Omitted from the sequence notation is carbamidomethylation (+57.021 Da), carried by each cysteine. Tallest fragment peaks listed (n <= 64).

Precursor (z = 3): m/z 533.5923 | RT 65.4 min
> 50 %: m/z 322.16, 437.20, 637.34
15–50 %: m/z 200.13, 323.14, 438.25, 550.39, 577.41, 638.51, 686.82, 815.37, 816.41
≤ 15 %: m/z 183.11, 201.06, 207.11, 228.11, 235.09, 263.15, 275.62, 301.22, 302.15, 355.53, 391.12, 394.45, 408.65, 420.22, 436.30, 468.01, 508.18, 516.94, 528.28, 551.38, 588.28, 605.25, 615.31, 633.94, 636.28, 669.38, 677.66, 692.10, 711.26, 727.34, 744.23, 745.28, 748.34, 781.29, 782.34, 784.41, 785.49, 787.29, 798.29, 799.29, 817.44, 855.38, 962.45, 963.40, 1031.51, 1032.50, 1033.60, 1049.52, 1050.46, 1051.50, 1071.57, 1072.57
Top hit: NLYHSEAFSIN[+0.9840]FR
Assignment confidence: good, 90%
PTMs: deamidation on N11 | Formula: C73H103N19O22 | Theoretical neutral mass: 1597.7525 Da | Matched intensity: 64% | Observed mass: 1597.755 Da | Order not fixed by the main ion series: N1-L2, F12-R13
Annotated peaks: {"200.13": "a2", "228.11": "b2", "275.62": "y4++", "322.16": "y2", "391.12": "b3", "420.22": "y3-NH3", "437.20": "y3", "438.25": "y3 M+1", "528.28": "b4", "550.39": "y4", "551.38": "y4 M+1", "605.25": "y10++", "615.31": "b5", "637.34": "y5", "638.51": "y5 M+1", "727.34": "b6-NH3", "744.23": "b6", "745.28": "b6 M+1", "784.41": "y6", "785.49": "y6 M+1", "815.37": "b7", "816.41": "b7 M+1", "855.38": "y7", "962.45": "b8", "1049.52": "b9", "1071.57": "y9", "1072.57": "y9 M+1"}

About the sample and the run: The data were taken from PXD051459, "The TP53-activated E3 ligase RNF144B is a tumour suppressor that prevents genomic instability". Origin (species): Mus musculus. Recorded for this sample: material: oncogene-expressing (E1A, HRas G12V) mouse embryonic fibroblasts; genotype: control shRNA (Renilla); medium: DMEM with 10% FBS. The proteins were cleaved with trypsin. The peptide ions were fragmented by HCD; the mass spectrometer was Orbitrap Eclipse. MS2 resolution: low (0.5 m/z tolerance).